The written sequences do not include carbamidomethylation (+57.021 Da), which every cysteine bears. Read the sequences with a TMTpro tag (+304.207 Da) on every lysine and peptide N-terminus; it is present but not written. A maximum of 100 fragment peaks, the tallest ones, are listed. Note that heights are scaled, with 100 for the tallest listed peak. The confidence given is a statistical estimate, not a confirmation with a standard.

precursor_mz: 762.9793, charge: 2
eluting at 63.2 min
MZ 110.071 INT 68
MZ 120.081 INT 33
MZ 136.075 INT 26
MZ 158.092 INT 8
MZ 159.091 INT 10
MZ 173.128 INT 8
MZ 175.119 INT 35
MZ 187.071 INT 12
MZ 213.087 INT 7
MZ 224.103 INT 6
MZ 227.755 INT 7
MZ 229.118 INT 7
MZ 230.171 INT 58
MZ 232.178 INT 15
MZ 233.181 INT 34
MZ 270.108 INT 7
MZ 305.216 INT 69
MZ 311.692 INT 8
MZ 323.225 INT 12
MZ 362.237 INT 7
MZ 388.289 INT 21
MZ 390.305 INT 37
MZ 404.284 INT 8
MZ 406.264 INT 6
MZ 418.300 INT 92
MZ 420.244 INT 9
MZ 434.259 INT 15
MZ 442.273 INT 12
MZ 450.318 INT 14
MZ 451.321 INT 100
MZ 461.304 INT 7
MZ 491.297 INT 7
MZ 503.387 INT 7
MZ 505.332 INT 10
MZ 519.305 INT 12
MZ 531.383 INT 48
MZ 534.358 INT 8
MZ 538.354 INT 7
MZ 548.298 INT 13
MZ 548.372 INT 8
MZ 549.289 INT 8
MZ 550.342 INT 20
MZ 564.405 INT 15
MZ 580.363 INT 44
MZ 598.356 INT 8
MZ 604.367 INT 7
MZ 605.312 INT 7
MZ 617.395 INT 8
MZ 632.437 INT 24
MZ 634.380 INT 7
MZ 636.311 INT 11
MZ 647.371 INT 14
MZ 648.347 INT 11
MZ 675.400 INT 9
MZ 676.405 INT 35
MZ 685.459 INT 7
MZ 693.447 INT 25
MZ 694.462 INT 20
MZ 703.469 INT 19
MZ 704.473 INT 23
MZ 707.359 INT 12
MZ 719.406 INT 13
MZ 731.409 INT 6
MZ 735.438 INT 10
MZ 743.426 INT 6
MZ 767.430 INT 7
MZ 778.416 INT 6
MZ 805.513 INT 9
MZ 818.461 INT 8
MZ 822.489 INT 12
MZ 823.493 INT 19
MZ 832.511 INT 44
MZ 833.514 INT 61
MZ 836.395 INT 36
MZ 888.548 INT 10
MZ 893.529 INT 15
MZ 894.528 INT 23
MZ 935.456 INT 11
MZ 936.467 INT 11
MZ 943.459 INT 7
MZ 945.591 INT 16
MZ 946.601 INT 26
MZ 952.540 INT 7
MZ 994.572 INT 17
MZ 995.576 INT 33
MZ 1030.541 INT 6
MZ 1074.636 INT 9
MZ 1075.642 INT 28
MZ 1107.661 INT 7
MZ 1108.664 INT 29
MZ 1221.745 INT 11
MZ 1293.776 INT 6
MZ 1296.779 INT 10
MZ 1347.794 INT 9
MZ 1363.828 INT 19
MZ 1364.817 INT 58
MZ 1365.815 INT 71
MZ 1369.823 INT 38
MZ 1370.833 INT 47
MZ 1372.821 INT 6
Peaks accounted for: {"451.321": "y1", "580.363": "y2", "693.447": "y3", "822.489": "y4", "893.529": "y5", "994.572": "y6", "1107.661": "y7", "418.300": "b1", "531.383": "b2", "632.437": "b3", "703.469": "b4", "832.511": "b5", "945.591": "b6", "1074.636": "b7", "685.459": "b4-H2O", "390.305": "a1", "503.387": "a2", "305.216": "cleaved tag"}
First choice: LLTAEIEK, very strong, 99%
Mods: only the fixed ones | Elemental formula: C57[13C]14H123N11[15N]4O20 | Theoretical neutral mass: 1523.9420 Da | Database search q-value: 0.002 | Protein match: KH domain-containing, RNA-binding, signal transduction-associated protein 1 (KHDRBS1, Q07666) | Taxon: Homo sapiens | Cleavage: one end was not made by the enzyme

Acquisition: Origin (species): Homo sapiens. Sample details: material: cells. The peptides come from proteins digested with trypsin. Fragmentation technique: HCD.